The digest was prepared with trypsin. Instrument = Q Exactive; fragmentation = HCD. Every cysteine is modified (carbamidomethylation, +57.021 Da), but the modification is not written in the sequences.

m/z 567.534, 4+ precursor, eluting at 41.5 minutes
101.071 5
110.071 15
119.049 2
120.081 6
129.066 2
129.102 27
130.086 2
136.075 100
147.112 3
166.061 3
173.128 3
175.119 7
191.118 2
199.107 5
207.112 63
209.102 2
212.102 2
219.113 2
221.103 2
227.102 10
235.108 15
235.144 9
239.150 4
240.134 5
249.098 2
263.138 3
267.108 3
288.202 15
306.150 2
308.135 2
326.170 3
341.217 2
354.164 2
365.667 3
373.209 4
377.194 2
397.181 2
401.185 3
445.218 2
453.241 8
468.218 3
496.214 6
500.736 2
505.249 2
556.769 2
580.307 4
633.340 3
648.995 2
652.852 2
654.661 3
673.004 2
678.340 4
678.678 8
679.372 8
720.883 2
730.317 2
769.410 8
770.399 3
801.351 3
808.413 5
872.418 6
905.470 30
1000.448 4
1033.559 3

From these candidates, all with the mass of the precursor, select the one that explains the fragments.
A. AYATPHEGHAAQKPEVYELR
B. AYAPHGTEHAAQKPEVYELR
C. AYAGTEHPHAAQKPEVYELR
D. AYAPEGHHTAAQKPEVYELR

C: AYAGTEHPHAAQKPEVYELR. Compare the matched b and y ions: 13 for A, 13 for B, 16 for C and 12 for D.

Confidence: confident, 99%
Ion assignments: {"101.071": "imm. Q", "110.071": "imm. H", "129.066": "internal-AG", "136.075": "imm. Y", "175.119": "y1", "199.107": "internal-PE-CO", "207.112": "a2", "209.102": "internal-HA", "227.102": "internal-PE", "235.108": "b2", "235.144": "internal-VY-CO", "249.098": "internal-EH-H2O", "263.138": "internal-VY", "267.108": "internal-EH", "288.202": "y2", "306.150": "b3", "326.170": "internal-PEV", "365.667": "b7++", "377.194": "internal-PHAA", "453.241": "y7++", "505.249": "internal-PHAAQ", "580.307": "y4", "654.661": "y17+++", "678.340": "y18+++", "678.678": "y18+++ isotope", "679.372": "y5", "720.883": "y12++", "730.317": "b7", "769.410": "y13++", "808.413": "y6", "905.470": "y7", "1033.559": "y8"}